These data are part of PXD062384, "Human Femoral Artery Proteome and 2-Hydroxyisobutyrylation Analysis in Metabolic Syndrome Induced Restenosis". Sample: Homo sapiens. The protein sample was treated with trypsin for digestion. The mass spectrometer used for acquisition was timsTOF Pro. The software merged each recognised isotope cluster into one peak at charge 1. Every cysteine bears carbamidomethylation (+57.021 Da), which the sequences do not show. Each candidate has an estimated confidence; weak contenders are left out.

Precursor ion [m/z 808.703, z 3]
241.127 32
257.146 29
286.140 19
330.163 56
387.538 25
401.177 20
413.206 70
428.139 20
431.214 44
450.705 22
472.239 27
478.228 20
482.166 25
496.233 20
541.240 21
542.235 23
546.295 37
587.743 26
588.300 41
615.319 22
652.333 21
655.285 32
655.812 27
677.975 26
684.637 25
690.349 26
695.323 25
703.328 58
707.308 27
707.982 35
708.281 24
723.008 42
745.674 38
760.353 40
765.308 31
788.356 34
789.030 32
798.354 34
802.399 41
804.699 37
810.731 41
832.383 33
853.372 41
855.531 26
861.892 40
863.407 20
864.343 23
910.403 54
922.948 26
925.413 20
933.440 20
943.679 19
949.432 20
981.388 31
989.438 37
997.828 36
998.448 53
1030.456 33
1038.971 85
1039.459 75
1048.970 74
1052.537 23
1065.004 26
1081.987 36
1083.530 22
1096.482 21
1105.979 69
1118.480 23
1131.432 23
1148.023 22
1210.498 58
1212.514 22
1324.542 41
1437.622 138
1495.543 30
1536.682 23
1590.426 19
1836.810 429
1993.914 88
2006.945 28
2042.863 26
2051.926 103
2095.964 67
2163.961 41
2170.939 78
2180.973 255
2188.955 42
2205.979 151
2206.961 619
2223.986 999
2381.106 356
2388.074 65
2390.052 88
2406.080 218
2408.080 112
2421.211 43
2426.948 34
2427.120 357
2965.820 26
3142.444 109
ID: TVETR(cit)DGQVINETSQHHDDLE (90%)
Chemical formula: C98H154N30O42
Share of listed intensity explained: 46%
Backbone bonds with an ion: 13 of 20
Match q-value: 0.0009
Taxon: Homo sapiens
Precursor neutral mass: 2423.087 Da
Ions assigned: 2223.986 (y19) | 2206.961 (y19-NH3) | 1836.810 (y16) | 2205.979 (y19-H2O) | 1437.622 (y12) | 1993.914 (y17) | 1038.971 (y18-H2O++) | 1039.459 (y18-NH3++) | 413.206 (b4-H2O) | 1210.498 (y10) | 703.328 (b6) | 330.163 (b3) | 910.403 (y16-NH3++) | 431.214 (b4) | 2163.961 (b19) | 588.300 (b5) | 1324.542 (y11) | 760.353 (b7) | 765.308 (y6) | 1536.682 (y13) | 1083.530 (b10-NH3) | 541.240 (y9++) | 286.140 (b5-NH3++)